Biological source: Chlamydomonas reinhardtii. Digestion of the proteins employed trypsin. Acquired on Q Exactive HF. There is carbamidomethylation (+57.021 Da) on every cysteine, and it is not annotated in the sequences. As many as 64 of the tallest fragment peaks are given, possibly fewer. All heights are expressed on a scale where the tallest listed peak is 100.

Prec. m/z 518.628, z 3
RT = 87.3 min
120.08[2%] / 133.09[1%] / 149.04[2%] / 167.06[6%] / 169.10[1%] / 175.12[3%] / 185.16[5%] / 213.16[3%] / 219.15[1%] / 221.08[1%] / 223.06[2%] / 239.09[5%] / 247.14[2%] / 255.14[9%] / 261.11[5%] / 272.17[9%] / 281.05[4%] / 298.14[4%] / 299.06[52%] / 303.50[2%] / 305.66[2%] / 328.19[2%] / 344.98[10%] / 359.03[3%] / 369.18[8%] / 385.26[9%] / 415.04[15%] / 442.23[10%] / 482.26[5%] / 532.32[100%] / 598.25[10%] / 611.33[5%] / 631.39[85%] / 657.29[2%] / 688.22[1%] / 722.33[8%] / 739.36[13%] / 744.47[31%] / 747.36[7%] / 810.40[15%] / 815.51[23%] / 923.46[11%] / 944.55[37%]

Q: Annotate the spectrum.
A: y1 175.12, y2 272.17, y3 385.26, y4 532.32, y5 631.39, y6 744.47, y7 815.51, y8 944.55, b2 213.16, b3 328.19, b4 442.23, b7 739.36, b8 810.40, y2-17 255.14, b7-17 722.33, a2 185.16, internal PA 169.10, internal VF 247.14, internal PAE 298.14, internal PAEA 369.18, internal PAEAL 482.26, imm(F) 120.08

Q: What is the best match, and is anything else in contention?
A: LVDNPAEALVFLPR
How sure: 99%

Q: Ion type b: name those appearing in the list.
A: b2, b3, b4, b7 and b8.

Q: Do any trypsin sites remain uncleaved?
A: None.

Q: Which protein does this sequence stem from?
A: Elongation factor 3 (CHLRE_04g222700v5, A8ISZ1), residues 288 to 301.